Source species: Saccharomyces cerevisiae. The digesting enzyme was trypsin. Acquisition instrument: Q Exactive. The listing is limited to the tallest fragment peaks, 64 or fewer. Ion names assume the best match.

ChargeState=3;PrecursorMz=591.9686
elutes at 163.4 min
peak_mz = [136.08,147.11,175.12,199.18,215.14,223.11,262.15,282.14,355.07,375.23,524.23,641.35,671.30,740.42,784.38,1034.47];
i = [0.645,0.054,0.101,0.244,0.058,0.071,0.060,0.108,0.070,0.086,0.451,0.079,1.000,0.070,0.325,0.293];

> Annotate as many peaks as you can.
ion	m/z
y5	671.30
Imm-Y	136.08
y4	524.23
y6	784.38
y8	1034.47
a2	199.18
y1	175.12
y3	375.23
b6	641.35
b7	740.42
y2	262.15

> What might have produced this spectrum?
LLDPTTVSYIFC(mmts)ISR (prob. 99%)

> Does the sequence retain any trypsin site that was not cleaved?
The peptide contains none.

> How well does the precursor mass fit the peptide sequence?
-0.1 ppm, based on a calculated m/z of 591.9686.